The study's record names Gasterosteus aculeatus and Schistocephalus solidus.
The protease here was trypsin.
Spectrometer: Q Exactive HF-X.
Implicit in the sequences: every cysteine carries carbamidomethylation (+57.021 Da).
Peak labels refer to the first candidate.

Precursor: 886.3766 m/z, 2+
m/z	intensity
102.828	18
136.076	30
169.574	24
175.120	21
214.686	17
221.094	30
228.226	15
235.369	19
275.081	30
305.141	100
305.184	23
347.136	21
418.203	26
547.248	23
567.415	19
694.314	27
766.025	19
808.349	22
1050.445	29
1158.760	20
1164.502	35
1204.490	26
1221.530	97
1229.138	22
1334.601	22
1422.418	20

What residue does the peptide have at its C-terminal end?
Residue: arginine (R).

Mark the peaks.
y(10) = 1221.530 | y(9) = 1164.502 | internal GGC = 275.081 | b(2) = 221.094 | immonium Y = 136.076 | y(8) = 1050.445 | y(5) = 694.314 | y(3) = 418.203 | y(10)-NH3 = 1204.490 | y(4) = 547.248 | y(11) = 1334.601 | y(6) = 808.349 | y(1) = 175.120

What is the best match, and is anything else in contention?
YGGCLGNQNNFENER
Posterior probability: 99%